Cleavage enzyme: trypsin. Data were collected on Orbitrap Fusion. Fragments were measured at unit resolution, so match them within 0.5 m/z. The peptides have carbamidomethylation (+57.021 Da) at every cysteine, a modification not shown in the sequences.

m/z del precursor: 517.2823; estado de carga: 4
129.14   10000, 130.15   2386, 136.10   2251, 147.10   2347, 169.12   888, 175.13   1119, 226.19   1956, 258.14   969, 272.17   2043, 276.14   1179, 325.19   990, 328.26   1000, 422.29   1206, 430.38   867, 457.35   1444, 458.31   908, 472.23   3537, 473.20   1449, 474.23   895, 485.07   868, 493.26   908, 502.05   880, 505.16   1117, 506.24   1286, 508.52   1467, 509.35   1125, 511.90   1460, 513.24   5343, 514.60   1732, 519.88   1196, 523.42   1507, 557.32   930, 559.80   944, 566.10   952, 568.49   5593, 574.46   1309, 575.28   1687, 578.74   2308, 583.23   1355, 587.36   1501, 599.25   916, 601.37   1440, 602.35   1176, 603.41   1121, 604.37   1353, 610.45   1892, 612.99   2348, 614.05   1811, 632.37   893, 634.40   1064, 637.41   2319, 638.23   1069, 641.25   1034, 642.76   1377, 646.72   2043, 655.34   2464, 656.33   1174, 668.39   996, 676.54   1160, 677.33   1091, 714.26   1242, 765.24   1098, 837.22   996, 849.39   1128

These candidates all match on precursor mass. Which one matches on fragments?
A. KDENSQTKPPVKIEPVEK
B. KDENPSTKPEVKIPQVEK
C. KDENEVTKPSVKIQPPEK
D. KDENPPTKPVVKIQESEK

Answer A: KDENSQTKPPVKIEPVEK.

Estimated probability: 99%
Peak assignments: y1 (147.10) | y2 (276.14) | y4 (472.23) | y5 (601.37) | y6 (714.26) | y9(2+) (519.88) | y10(2+) (568.49) | y11(2+) (632.37) | b11(2+) (612.99) | y1-H2O (129.14) | y2-H2O (258.14) | y4 13C (473.20)